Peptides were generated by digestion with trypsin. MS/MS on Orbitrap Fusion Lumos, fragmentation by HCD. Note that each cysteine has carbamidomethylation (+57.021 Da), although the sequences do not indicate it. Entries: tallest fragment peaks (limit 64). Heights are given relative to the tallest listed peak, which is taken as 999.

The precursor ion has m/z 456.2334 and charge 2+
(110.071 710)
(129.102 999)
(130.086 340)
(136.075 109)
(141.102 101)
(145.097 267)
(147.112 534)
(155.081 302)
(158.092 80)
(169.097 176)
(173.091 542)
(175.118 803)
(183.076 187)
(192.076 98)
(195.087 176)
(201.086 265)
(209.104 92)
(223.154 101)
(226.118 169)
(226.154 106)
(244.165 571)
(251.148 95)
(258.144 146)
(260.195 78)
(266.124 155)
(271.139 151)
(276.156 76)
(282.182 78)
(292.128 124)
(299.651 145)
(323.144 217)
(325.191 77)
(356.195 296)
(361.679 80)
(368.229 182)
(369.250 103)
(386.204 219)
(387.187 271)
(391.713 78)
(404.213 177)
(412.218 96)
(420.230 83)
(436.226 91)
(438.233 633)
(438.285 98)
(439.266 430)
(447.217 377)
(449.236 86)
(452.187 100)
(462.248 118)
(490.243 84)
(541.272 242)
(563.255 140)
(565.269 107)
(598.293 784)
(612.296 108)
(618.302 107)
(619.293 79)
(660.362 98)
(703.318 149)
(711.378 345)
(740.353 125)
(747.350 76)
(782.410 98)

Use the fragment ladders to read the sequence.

Since the precursor at m/z 456.2334 has charge 2+, its neutral mass is 910.452 Da.

y ladder from the C-terminus, baseline water + proton = 19.018:
y1 147.112: +128.094 = K
y2 276.156: +129.044 = E
y3 404.213: +128.057 = Q
y4 541.272: +137.059 = H
y5 598.293: +57.021 = G
y6 711.378: +113.085 = L/I
y7 782.410: +71.032 = A
Subtract the last y ion from the whole peptide (MH+): 129.05 = E

The peptide assignment is EALGHQEK, for which the calculated mass is 910.451 Da. The steps do not tell L from I, so the letters chosen there are not shown by the ladders.

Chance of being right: 0.99
Identified fragments: 110.071 -> imm H, 129.102 -> y1-H2O+, 130.086 -> y1-NH3+, 147.112 -> y1+, 173.091 -> a2+, 183.076 -> b2-H2O+, 195.087 -> int GH, 201.086 -> b2+, 258.144 -> y2-H2O+, 266.124 -> int HQ, 271.139 -> y4++, 276.156 -> y2+, 299.651 -> y5++, 323.144 -> int GHQ, 356.195 -> y6++, 386.204 -> y3-H2O+, 387.187 -> y3-NH3+, 391.713 -> y7++, 404.213 -> y3+, 452.187 -> int GHQE, 490.243 -> b5-H2O+, 541.272 -> y4+, 598.293 -> y5+, 618.302 -> b6-H2O+, 711.378 -> y6+, 747.350 -> b7-H2O+, 782.410 -> y7+